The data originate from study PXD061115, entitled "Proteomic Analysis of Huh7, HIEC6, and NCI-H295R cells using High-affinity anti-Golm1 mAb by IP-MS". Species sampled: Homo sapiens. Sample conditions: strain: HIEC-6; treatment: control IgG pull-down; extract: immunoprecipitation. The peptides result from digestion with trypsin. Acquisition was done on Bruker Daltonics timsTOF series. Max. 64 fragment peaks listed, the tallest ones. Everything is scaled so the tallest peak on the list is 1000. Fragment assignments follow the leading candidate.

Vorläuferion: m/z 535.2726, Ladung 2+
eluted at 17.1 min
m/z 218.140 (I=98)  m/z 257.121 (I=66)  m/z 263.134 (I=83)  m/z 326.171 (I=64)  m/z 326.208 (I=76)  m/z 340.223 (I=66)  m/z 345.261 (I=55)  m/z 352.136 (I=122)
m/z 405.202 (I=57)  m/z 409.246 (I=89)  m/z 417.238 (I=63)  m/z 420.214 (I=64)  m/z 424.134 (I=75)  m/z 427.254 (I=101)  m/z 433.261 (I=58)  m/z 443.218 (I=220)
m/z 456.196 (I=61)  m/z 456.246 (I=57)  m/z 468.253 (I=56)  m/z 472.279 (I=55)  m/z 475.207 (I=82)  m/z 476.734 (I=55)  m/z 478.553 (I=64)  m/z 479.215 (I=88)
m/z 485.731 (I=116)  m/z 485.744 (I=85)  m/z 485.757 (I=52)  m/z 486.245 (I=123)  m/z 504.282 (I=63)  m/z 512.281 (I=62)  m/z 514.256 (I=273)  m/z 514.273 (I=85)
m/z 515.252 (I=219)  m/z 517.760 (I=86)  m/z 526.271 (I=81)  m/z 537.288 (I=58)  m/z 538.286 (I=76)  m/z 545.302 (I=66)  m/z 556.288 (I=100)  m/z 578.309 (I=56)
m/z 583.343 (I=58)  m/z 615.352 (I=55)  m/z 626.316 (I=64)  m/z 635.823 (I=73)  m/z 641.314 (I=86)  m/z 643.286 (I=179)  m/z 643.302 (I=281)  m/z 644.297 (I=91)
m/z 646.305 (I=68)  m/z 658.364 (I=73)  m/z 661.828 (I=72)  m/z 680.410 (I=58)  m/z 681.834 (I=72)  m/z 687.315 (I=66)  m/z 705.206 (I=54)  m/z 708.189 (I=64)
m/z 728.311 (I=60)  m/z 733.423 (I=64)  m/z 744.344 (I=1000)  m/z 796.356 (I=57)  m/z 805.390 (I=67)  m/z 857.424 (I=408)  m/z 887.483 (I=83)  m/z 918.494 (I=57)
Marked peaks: {"443.218": "y3 +MHR", "514.256": "y4 +A", "643.302": "y5 +E", "744.344": "y6 +T", "857.424": "y7 +I", "326.208": "b3 +(+26)-VSI", "427.254": "b4 +T", "556.288": "b5 +E", "420.214": "y7-H2O²⁺", "409.246": "b4-H2O", "538.286": "b5-H2O", "526.271": "prec-H2O²⁺"}
Leading candidate: (+26)-VSITEAMHR [70%]; or anything else [30%]
Observed mass: 1068.531 Da